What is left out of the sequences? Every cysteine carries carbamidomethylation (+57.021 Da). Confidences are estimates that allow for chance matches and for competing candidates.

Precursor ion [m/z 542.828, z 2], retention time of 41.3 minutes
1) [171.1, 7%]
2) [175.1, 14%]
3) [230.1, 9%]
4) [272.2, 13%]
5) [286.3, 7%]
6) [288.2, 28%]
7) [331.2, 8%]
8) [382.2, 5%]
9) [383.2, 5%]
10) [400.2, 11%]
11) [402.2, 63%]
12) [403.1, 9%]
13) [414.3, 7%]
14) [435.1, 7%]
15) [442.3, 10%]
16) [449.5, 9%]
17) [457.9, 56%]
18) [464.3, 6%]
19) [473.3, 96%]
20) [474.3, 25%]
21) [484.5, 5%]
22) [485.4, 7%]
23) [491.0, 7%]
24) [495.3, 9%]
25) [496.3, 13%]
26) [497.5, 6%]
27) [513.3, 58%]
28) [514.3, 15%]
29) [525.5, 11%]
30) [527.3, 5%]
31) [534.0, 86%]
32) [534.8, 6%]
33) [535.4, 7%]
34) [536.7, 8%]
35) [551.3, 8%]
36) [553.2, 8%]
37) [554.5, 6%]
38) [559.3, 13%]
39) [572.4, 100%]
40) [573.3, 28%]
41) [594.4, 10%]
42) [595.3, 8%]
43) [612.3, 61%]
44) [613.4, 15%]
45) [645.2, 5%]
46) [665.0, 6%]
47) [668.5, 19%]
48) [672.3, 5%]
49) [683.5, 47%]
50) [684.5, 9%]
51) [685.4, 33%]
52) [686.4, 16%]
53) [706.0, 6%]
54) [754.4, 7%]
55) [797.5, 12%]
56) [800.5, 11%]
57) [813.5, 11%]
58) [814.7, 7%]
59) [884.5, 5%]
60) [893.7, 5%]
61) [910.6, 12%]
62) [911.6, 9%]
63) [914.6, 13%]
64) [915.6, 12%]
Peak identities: 175.1 y1+ +R, 288.2 y2+ +L, 402.2 y3+ +N, 473.3 y4+ +A, 572.4 y5+ +V, 685.4 y6+ +L, 813.5 y7+ +Q, 914.6 y8+ +T, 457.9 y8++, 171.1 b2+ +AV, 272.2 b3+ +T, 400.2 b4+ +Q, 513.3 b5+ +L, 612.3 b6+ +V, 683.5 b7+ +A, 797.5 b8+ +N, 910.6 b9+ +L, 382.2 b4-H2O+, 495.3 b5-H2O+, 496.3 b5-NH3+, 594.4 b6-H2O+, 893.7 b9-NH3+, 485.4 a5+, 534.0 precursor-H2O++, 403.1 y3+ isotope, 474.3 y4+ isotope, 514.3 b5+ isotope, 573.3 y5+ isotope, 613.4 b6+ isotope, 684.5 b7+ isotope, 686.4 y6+ isotope, 911.6 b9+ isotope
Candidate peptides:
* AVTQLVANLR (prob. 99%)
Monoisotopic mass: 1083.6400 Da
Intensity explained: 78%

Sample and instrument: The sample was prepared from Cutibacterium granulosum DSM 20700. Cleavage enzyme: trypsin. Which instrument and fragmentation? Orbitrap Fusion Lumos and CID. Expect fragment mass errors of up to 0.5 m/z.